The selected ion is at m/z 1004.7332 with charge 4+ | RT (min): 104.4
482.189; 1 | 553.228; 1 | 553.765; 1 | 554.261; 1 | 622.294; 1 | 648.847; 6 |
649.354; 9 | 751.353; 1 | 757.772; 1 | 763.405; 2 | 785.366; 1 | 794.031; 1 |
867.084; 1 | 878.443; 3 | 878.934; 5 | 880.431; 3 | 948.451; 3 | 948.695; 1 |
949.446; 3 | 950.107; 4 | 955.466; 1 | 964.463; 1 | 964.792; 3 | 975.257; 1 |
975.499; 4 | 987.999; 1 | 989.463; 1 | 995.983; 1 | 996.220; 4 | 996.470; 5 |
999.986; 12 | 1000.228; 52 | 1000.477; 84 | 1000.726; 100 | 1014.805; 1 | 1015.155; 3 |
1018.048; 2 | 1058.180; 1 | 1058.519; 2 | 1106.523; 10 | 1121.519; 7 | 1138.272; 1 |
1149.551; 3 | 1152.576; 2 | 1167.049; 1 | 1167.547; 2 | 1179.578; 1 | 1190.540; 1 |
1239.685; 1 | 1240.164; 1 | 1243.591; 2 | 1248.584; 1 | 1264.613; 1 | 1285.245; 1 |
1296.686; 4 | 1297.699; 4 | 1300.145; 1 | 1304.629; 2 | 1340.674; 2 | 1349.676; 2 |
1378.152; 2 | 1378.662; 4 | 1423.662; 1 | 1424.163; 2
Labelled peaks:
763.405,y6
878.443,y7
1106.523,y9
553.765,y9++
1243.591,y10
622.294,y10++
1121.519,y18++
1423.662,y23++
949.446,y23+++
1014.805,y25+++
482.189,b5-NH3
553.228,b6-NH3
955.466,b9-H2O
1152.576,b11-NH3
878.934,b16-NH3++
1304.629,b23-NH3++
1378.152,b24-NH3++
999.986,precursor-H2O++++
1000.228,precursor-NH3++++
1000.477,precursor-NH3++++ iso1
1000.726,precursor-NH3++++ iso2
1378.662,b24-NH3++ iso1
1424.163,y23++ iso1
Sequence: QPGTDAFQKPVPLEQHPDYAEYIFHPMDLC[+57.0215]TLEK isolated at M+1 60%; alternatively something else 40%
Precursor neutral mass: 4014.904 Da (M+1 peak)

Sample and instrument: Sample from Homo sapiens. Enzyme: trypsin. Fragmented by HCD.